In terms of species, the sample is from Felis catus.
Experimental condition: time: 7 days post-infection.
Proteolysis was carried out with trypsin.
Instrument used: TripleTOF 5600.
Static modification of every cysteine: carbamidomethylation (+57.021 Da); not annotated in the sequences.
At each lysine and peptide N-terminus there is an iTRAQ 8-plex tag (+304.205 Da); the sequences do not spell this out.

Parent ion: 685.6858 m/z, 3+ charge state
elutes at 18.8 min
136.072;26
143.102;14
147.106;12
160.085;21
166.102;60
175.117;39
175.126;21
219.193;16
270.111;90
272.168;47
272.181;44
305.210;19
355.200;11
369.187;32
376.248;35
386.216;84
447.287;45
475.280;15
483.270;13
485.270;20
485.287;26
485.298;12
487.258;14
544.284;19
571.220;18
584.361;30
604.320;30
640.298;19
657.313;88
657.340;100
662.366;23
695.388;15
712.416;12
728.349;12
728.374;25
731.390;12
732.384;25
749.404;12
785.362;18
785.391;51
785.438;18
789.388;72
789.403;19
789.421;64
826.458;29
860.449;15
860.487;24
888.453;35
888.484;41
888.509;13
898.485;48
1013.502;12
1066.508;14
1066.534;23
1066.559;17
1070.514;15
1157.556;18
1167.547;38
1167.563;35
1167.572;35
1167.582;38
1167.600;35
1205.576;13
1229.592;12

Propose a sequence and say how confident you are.
AASQSTTDYNQVVPNR
ID confidence: very strong

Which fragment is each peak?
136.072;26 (?)
143.102;14 (?)
147.106;12 (?)
160.085;21 (?)
166.102;60 (?)
175.117;39 (y1)
175.126;21 (?)
219.193;16 (?)
270.111;90 (?)
272.168;47 (?)
272.181;44 (?)
305.210;19 (?)
355.200;11 (?)
369.187;32 (y3-NH3)
376.248;35 (b1)
386.216;84 (y3)
447.287;45 (b2)
475.280;15 (?)
483.270;13 (?)
485.270;20 (?)
485.287;26 (y4)
485.298;12 (?)
487.258;14 (?)
544.284;19 (?)
571.220;18 (?)
584.361;30 (y5)
604.320;30 (?)
640.298;19 (?)
657.313;88 (?)
657.340;100 (?)
662.366;23 (b4)
695.388;15 (y6-NH3)
712.416;12 (y6)
728.349;12 (?)
728.374;25 (?)
731.390;12 (b5-H2O)
732.384;25 (b5-NH3)
749.404;12 (b5)
785.362;18 (?)
785.391;51 (?)
785.438;18 (?)
789.388;72 (?)
789.403;19 (?)
789.421;64 (?)
826.458;29 (y7)
860.449;15 (?)
860.487;24 (?)
888.453;35 (?)
888.484;41 (?)
888.509;13 (?)
898.485;48 (?)
1013.502;12 (?)
1066.508;14 (?)
1066.534;23 (b8)
1066.559;17 (?)
1070.514;15 (?)
1157.556;18 (?)
1167.547;38 (?)
1167.563;35 (?)
1167.572;35 (?)
1167.582;38 (?)
1167.600;35 (?)
1205.576;13 (y10)
1229.592;12 (b9)

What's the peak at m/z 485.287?
m/z 485.287 is labelled y4, which refers to the last 4 residues (VPNR), charge 1+.

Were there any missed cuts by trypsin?
Zero missed sites.

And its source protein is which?
Rho GTPase activating protein 21 (ARHGAP21, A0ABI7XS17), residues 424 to 439.

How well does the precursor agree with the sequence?
Since the calculated m/z is 685.6851, the error works out to +1.0 ppm.